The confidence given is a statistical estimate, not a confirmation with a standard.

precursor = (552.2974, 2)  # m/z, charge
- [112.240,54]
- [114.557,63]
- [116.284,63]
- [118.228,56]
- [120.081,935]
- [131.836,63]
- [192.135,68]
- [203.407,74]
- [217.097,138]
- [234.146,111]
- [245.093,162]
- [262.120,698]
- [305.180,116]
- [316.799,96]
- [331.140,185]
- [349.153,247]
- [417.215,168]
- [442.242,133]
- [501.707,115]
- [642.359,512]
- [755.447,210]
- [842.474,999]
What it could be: {"FNSLSLHASK": "99%"}
Chemical formula: C49H78N14O15
Calculated mass: 1102.5771 Da
Bond coverage: 6 of 9
Species: Homo sapiens
Residues the ladder does not order: F1-N2, S5-L6, S9-K10
Peak labels: Imm-F at 120.081; y(2) at 234.146; b(2)-17 at 245.093; b(2) at 262.120; y(3) at 305.180; b(3)-18 at 331.140; b(3) at 349.153; y(4) at 442.242; y(6) at 642.359; y(7) at 755.447; y(8) at 842.474

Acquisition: Sample: Homo sapiens. Acquired with HCD fragmentation.